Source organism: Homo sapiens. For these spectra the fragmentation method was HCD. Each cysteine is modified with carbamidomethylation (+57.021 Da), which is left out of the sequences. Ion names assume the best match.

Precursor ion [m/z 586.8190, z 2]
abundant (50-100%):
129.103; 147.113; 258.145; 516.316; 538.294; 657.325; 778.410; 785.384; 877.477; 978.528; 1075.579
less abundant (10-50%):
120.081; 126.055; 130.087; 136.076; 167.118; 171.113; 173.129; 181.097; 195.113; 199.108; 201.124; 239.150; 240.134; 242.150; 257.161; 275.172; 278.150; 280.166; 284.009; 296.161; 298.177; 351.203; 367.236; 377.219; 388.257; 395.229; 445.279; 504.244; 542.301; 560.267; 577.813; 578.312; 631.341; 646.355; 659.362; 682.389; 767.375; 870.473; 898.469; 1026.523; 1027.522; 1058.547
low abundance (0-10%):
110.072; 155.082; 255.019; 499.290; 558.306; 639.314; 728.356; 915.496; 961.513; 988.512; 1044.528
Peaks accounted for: 147.11 [y1], 275.17 [y2], 388.26 [y3], 445.28 [y4], 516.32 [y5], 631.34 [y6], 778.41 [y7], 877.48 [y8], 978.53 [y9], 1075.58 [y10], 538.29 [y10++], 195.11 [b2], 296.16 [b3], 395.23 [b4], 542.30 [b5], 657.33 [b6], 728.36 [b7], 785.38 [b8], 898.47 [b9], 1026.52 [b10], 129.10 [y1-H2O], 130.09 [y1-NH3], 257.16 [y2-H2O], 258.15 [y2-NH3], 499.29 [y5-NH3], 1058.55 [y10-NH3], 278.15 [b3-H2O], 377.22 [b4-H2O], 639.31 [b6-H2O], 767.38 [b8-H2O], 167.12 [a2], 367.24 [a4], 870.47 [a9], 577.81 [precursor-H2O++], 578.31 [precursor-NH3++], 171.11 [internal GL], 173.13 [internal TV-CO], 181.10 [internal PT-H2O], 199.11 [internal PT], 201.12 [internal TV], 242.15 [internal LQ], 280.17 [internal PTV-H2O], 298.18 [internal PTV], 120.08 [Imm-F], 1027.52 [b10 isotope]
Best hit: PPTVFDAGLQK
Chance of being right: 99%
Next best: n/a
Modifications: none | Formula: C54H85N13O16 | Share of listed intensity explained: 86% | Bond coverage: 10 of 10 | Source protein: Transcription factor Gibbin (AHDC1, Q5TGY3)